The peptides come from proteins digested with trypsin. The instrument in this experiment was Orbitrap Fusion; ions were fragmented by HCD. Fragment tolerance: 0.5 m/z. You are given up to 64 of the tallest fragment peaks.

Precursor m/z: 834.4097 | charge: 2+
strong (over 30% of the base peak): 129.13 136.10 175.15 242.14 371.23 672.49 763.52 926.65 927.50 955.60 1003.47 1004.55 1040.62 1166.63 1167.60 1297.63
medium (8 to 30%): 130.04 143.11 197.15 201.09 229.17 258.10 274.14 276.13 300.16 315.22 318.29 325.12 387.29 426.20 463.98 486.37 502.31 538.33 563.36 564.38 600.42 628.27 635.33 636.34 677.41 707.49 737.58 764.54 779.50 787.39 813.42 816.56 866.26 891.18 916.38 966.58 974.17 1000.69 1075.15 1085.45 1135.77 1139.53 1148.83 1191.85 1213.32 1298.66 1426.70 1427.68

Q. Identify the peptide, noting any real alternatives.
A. AAVEMYSEDWVIVR
Confidence in the match: 99%

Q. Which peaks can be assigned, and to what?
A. 136.10 (Y immonium), 143.11 (b2), 175.15 (y1), 242.14 (b3), 274.14 (y2), 371.23 (b4), 387.29 (y3), 486.37 (y4), 502.31 (b5 or y8(2+)), 672.49 (y5), 763.52 (y12(2+)), 787.39 (y6), 916.38 (y7), 1003.47 (y8), 1004.55 (y8 iso1), 1166.63 (y9), 1167.60 (y9 iso1), 1297.63 (y10), 1298.66 (y10 iso1), 1426.70 (y11), 1427.68 (y11 iso1)

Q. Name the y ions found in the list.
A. y1, y2, y3, y4, y5, y6, y7, y8, y9, y10, y11 and y12.

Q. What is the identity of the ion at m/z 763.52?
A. You are looking at y12(2+) at m/z 763.52, which corresponds to the last 12 residues (VEMYSEDWVIVR), charge 2+.

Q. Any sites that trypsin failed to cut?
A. No missed cleavages.

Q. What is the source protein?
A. Dedicator of cytokinesis protein 6 (Dock6, Q8VDR9), residues 111 to 124; the same sequence is also encoded elsewhere (other genes: 1).